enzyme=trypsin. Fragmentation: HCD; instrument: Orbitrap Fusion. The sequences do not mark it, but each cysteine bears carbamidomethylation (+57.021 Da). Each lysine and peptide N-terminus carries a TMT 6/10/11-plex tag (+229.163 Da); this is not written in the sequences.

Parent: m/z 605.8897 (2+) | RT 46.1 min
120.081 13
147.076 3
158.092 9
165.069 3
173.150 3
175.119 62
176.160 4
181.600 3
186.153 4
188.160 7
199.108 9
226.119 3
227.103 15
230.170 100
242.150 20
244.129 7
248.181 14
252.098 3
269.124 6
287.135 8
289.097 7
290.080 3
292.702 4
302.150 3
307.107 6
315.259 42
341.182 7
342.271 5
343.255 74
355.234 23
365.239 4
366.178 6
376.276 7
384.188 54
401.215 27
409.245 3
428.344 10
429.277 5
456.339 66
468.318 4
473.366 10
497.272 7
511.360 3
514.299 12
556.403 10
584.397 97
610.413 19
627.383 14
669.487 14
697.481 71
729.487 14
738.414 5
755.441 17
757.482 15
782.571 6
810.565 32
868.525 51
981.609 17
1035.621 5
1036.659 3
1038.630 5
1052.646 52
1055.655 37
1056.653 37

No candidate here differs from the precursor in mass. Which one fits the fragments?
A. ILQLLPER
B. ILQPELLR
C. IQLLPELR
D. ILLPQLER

A: ILQLLPER. b and y ions matched in the spectrum: 12 for A, 8 for B, 8 for C and 6 for D.

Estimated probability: 0.99
Matched peaks: 158.092 is y1-NH3, 175.119 is y1, 199.108 is int. PE-CO, 227.103 is int. PE, 230.170 is cleaved tag, 242.150 is int. LQ, 287.135 is y2-NH3, 315.259 is a1, 343.255 is b1, 355.234 is int. LQL, 384.188 is y3-NH3, 401.215 is y3, 428.344 is a2, 456.339 is b2, 468.318 is int. LQLL, 497.272 is y4-NH3, 514.299 is y4, 556.403 is a3, 584.397 is b3, 627.383 is y5, 669.487 is a4, 697.481 is b4, 738.414 is y6-NH3, 755.441 is y6, 782.571 is a5, 810.565 is b5, 868.525 is y7, 1036.659 is b7